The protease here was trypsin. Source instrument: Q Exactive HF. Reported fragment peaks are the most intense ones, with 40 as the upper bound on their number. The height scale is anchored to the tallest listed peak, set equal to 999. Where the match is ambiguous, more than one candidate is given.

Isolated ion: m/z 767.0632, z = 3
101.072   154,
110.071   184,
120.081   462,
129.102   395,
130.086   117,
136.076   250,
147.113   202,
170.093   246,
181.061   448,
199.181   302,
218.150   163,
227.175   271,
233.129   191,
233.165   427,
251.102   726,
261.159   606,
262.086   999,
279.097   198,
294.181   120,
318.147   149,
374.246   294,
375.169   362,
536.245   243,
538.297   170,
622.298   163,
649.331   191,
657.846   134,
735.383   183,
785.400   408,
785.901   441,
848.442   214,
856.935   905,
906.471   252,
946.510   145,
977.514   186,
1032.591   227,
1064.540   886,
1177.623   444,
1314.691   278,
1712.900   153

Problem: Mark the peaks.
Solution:
622.298: y5
735.383: y6
977.514: y8
1064.540: y9
1177.623: y10
1314.691: y11
657.846: y11^2
856.935: y15^2
906.471: y16^2
262.086: b2
375.169: b3
649.331: y11-NH3^2
199.181: internal II-CO
227.175: internal II
536.245: internal PETAH
110.071: imm(H)

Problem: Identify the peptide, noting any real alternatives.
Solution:
  NM[Oxidation]IIVPETAHISEILTTMNR	0.99

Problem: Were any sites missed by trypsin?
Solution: None were missed.